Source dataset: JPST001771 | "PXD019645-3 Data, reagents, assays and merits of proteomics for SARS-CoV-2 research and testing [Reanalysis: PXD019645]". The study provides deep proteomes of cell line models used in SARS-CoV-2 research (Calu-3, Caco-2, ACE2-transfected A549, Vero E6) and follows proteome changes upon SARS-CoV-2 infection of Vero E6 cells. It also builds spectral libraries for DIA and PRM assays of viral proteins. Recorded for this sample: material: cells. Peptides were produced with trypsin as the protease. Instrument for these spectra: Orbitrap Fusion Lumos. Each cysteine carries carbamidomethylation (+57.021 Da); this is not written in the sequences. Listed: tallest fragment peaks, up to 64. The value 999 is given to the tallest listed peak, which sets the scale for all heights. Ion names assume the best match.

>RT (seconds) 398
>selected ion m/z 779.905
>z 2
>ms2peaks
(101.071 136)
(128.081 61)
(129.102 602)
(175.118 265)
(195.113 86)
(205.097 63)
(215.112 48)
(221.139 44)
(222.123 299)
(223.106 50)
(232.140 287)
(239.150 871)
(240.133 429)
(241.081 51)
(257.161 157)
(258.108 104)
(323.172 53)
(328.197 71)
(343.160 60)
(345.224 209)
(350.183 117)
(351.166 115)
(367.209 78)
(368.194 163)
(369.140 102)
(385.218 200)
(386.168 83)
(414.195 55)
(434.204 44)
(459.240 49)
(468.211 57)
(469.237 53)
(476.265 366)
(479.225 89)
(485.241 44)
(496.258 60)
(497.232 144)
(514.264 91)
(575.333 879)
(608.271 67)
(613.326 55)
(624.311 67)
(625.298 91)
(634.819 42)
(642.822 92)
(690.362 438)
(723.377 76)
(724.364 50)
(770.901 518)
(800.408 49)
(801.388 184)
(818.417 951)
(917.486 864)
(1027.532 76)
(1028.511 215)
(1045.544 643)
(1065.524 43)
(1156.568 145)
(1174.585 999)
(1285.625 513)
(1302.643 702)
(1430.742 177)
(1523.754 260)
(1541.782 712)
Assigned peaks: 175.118 -> y1 +R | 232.140 -> y2 +G | 345.224 -> y3 +L | 476.265 -> y4 +M | 575.333 -> y5 +V | 690.362 -> y6 +D | 818.417 -> y7 +Q | 917.486 -> y8 +V | 1045.544 -> y9 +Q | 1174.585 -> y10 +E | 1302.643 -> y11 +Q | 1430.742 -> y12 +K | 257.161 -> b2 +QK | 385.218 -> b3 +Q | 514.264 -> b4 +E | 215.112 -> y2-NH3 | 328.197 -> y3-NH3 | 800.408 -> y7-H2O | 801.388 -> y7-NH3 | 1027.532 -> y9-H2O | 1028.511 -> y9-NH3 | 1156.568 -> y10-H2O | 1285.625 -> y11-NH3 | 642.822 -> y11-H2O++ | 239.150 -> b2-H2O | 240.133 -> b2-NH3 | 367.209 -> b3-H2O | 368.194 -> b3-NH3 | 497.232 -> b4-NH3 | 624.311 -> b5-H2O | 625.298 -> b5-NH3 | 723.377 -> b6-H2O | 724.364 -> b6-NH3 | 1065.524 -> b9-H2O | 101.071 -> a1 | 770.901 -> precursor-H2O++ | 258.108 -> internal-QE | 343.160 -> internal-VQD | 386.168 -> internal-QEQ
Suggested sequence: QKQEQVQDVMLGR (99%)
Formula: C64H111N21O22S
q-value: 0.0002
Neutral mass: 1557.795 Da